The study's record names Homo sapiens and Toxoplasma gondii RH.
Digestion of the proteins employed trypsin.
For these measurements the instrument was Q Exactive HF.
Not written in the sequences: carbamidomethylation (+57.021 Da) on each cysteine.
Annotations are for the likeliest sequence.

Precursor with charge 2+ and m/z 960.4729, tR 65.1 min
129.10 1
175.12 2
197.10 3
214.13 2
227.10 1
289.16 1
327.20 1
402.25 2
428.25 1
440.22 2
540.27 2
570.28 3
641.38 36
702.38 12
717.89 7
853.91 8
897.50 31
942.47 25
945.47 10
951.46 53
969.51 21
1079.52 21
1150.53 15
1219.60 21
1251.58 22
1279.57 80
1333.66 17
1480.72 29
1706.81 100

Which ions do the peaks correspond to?
y17	1706.81
b12	1279.57
precursor-H2O²⁺	951.46
y7	641.38
y15	1480.72
a12	1251.58
y11	969.51
y13	1219.60
y14	1333.66
b11	1150.53
y17²⁺	853.91
b2-NH3	197.10
b5-NH3	570.28
y1	175.12
b2	214.13
b4	440.22
y4	402.25
y3	289.16
PE internal	227.10

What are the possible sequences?
GRPEFNSYAGAEPAAIGGR
Confidence: firm, 99%

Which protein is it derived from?
DEAH-box RNA/DNA helicase, putative (BN1205_009850, B9QI34, Toxoplasma gondii), residues 1913 to 1931.

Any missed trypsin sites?
No missed cleavages.